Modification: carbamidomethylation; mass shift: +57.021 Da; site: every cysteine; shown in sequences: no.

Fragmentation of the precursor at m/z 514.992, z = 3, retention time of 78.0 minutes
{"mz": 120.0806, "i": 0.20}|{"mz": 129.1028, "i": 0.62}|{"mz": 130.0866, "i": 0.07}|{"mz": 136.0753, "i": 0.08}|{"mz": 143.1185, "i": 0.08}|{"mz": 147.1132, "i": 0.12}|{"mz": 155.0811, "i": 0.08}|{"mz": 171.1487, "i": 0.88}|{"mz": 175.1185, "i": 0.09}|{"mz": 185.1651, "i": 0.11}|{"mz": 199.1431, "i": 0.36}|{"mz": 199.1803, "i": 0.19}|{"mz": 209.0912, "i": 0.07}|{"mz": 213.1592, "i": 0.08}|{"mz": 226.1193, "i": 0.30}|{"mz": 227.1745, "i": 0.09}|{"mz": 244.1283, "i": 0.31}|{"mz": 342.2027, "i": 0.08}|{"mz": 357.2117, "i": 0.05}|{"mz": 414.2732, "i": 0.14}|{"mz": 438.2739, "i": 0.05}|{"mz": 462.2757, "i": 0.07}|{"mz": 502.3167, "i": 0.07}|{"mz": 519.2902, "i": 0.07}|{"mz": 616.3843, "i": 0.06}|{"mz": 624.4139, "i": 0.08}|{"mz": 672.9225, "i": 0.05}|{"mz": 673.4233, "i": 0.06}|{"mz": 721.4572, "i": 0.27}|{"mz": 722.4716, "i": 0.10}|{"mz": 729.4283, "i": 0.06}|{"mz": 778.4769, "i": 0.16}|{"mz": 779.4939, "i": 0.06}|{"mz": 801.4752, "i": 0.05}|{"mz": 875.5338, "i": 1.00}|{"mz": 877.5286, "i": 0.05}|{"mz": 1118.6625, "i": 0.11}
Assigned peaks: y1-H2O 129.1028; y1-NH3 130.0866; y1 147.1132; internal PG 155.0811; a2 171.1487; internal VI-CO 185.1651; b2 199.1431; internal IL-CO 199.1803; internal VI 213.1592; internal IL 227.1745; internal DK 244.1283; internal ILD 342.2027; internal LDK 357.2117; y4 414.2732; y9^2+ 438.2739; internal PGPPI 462.2757; y10^2+ 502.3167; y12^2+ 616.3843; y6 624.4139; y13^2+ 672.9225; y13^2+ isotope 673.4233; y7 721.4572; y8 778.4769; y9 875.5338; y11 1118.6625
Candidate: VVILDKPGPPIGPIK, probability 99%
Mods: none | Calculated mass: 1541.9545 Da | Explained intensity: 81% | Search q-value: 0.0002 | Protein: Titin (Ttn, A0A8I5ZUN3) | Location: 30151-30165 | Taxon: Rattus norvegicus | Residues the ladder does not order: P10-I11, G12-I14

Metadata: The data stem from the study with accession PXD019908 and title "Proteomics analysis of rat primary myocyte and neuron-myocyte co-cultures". Species sampled: Rattus norvegicus. The enzyme used for digestion was trypsin. Note that the instrument was Q Exactive.